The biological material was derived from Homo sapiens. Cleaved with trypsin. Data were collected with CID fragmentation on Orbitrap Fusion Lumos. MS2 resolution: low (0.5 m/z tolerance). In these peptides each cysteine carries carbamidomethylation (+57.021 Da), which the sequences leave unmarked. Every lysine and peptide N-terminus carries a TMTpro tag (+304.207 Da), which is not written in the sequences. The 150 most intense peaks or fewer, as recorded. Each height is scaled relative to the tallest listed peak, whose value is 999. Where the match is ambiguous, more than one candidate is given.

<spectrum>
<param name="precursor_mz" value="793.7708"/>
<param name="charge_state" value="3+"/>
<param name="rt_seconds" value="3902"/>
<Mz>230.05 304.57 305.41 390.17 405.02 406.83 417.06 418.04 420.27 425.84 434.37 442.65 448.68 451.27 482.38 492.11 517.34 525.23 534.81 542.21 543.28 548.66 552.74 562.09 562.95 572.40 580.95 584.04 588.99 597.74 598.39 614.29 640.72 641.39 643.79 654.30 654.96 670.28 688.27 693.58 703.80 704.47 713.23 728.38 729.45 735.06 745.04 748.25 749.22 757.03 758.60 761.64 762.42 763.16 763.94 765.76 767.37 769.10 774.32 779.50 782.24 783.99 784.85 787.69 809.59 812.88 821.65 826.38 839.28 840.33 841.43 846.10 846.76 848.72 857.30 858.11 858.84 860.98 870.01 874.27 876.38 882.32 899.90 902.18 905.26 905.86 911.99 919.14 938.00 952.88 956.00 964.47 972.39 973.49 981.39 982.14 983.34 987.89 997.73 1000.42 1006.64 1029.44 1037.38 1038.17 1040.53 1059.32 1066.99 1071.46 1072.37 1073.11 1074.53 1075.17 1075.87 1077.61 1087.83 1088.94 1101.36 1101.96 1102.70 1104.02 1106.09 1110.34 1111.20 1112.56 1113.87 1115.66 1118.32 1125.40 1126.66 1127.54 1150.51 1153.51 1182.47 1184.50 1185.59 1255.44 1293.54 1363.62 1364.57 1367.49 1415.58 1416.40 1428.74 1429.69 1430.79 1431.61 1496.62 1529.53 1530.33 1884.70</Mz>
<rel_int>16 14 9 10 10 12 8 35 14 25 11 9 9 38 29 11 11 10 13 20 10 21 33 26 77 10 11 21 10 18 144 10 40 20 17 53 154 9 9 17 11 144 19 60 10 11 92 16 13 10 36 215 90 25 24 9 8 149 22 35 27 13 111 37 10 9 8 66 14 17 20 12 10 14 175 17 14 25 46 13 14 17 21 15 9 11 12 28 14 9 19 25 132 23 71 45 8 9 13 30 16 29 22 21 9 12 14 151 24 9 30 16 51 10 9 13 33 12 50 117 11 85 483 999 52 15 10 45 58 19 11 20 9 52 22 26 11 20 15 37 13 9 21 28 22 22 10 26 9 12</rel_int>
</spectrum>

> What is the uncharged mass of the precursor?
By the relation M = (m/z − 1.00728) × 3, M is 2378.291 Da.

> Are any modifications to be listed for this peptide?
No modifications to list.

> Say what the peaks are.
mz,ion
542.21,y4
728.38,y6 +SV
857.30,y7 +E
972.39,y8 +D
1071.46,y9 +V
1184.50,y10 +I
1255.44,y11 +A
1529.53,y13 +NC
981.39,y14^2 +K
425.84,b2^2 +IK
964.47,b3 +N
562.95,b4^2 +C
598.39,b5^2 +A
704.47,b7^2 +IV
761.64,b8^2 +D
826.38,b9^2 +E
870.01,b10^2 +S
1029.44,b13^2 +VYG
860.98,b10-H2O^2
654.96,b6^2 or y14^3
729.45,y6 iso1
858.11,y7 iso1
973.49,y8 iso1
1072.37,y9 iso1
1185.59,y10 iso1
1530.33,y13 iso1

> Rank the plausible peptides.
{"IKNCAIVDESVYGFR": 0.99}

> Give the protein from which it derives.
Titin (TTN, Q8WZ42), residues 2766 to 2780.

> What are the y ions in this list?
y4, y6, y7, y8, y9, y10, y11, y13 and y14.